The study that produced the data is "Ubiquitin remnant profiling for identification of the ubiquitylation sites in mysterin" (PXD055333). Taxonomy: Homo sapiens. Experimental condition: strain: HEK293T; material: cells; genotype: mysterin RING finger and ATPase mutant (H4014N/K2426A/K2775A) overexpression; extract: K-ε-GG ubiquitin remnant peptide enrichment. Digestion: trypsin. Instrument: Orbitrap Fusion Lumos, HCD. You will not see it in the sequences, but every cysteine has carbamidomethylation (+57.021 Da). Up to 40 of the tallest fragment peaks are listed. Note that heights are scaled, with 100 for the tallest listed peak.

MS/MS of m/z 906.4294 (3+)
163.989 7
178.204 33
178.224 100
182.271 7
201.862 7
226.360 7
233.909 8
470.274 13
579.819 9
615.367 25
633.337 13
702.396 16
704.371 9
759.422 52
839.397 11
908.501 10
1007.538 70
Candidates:
1) AGK(gg)VYAAATEDMDCLTFGSPVLMR (prob. 0.90)
Modified residues: a diglycine remnant of ubiquitin on K3 | Molecular formula: C116H185N31O38S3 | Precursor error: +0.2 ppm | Backbone bonds with an ion: 7 of 23 | From protein: Flap endonuclease 1 (FEN1, P39748) | Position in protein: 169-192 | Protein's organism: Homo sapiens | Order taken from the database: A1-V4, A7-L15, T16-F17, P20-R24
Assigned peaks:
  1007.538 y9
  759.422 y7
  615.367 y5
  702.396 y6
  470.274 b4
  633.337 b5
  704.371 b6